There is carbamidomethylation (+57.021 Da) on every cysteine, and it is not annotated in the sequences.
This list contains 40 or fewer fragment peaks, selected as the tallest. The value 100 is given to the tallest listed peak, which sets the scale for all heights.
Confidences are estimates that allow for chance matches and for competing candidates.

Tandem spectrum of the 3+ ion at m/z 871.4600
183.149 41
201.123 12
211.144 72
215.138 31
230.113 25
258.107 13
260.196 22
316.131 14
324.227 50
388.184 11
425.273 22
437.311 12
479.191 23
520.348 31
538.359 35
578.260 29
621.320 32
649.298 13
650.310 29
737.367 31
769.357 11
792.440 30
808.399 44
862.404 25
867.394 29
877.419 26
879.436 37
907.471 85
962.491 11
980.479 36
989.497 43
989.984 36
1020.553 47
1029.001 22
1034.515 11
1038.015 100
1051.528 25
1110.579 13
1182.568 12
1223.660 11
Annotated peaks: y2 +LK (260.196); y8 (792.440); y9 +D (907.471); y10 +L (1020.553); y19(2+) (989.497); y20(2+) +P (1038.015); b2 +LT (215.138); b4 +PL (425.273); b5 +L (538.359); y19-H2O(2+) (980.479); y20-H2O(2+) (1029.001); b5-H2O (520.348); PL-CO internal (183.149); SL internal (201.123); PL internal (211.144); PLL internal (324.227); PPPLTD internal (621.320)
Proposed peptides:
1. LTPLLPPPLTDMDSTLDSSTGSLLK (90%)
Mods: none
Mass error: -3.2 ppm
Share of listed intensity explained: 59%
Bonds covered: 8 of 24
Species: Homo sapiens
Residues whose order the peaks leave open: L1-T2, P3-L4, P7-T15, S18-L23, L24-K25

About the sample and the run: This sample is of Homo sapiens origin. Conditions of this sample: material: cultured cells; medium: RPMI 1640 with 10% fetal calf serum. Peptides were generated by digestion with trypsin. The spectra were recorded with HCD fragmentation.